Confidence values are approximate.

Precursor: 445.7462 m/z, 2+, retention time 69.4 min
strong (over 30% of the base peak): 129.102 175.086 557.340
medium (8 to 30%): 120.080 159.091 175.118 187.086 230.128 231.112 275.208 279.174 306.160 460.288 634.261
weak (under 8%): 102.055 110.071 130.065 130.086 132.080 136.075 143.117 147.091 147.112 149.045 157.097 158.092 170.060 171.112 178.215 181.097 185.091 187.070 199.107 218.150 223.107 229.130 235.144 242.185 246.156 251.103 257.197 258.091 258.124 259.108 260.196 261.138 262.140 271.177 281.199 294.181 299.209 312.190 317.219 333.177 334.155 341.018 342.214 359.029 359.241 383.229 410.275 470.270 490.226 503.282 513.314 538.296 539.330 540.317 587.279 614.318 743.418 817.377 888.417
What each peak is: 175.118 is y1 +R, 246.156 is y2 +A, 359.241 is y3 +I, 460.288 is y4 +T, 557.340 is y5 +P, 279.174 is y5(2+), 743.418 is y6 +W, 334.155 is b2 +FW, 158.092 is y1-NH3, 229.130 is y2-NH3, 342.214 is y3-NH3, 539.330 is y5-H2O, 540.317 is y5-NH3, 306.160 is a2, 171.112 is internal PT-CO, 181.097 is internal PT-H2O, 199.107 is internal PT, 294.181 is internal PTI-H2O, 312.190 is internal PTI, 383.229 is internal PTIA, 120.080 is imm(F), 159.091 is imm(W)
Peptide call: FWPTIAR (firm)
Modified residues: none
Theoretical neutral mass: 889.4810 Da
Mass error: -3.6 ppm
Share of listed intensity explained: 54%
Backbone bonds with an ion: 6 of 6
Taxon: Homo sapiens
Measured neutral mass: 889.478 Da

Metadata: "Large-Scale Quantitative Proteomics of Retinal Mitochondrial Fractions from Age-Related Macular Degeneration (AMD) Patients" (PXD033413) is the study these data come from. This sample is of Homo sapiens origin. Experimental condition: material: retinal pigment epithelium, organelle-enriched fraction; clinical group: no AMD (Minnesota Grading System stage 1). Digest: trypsin. For these measurements the instrument was Orbitrap Fusion Lumos.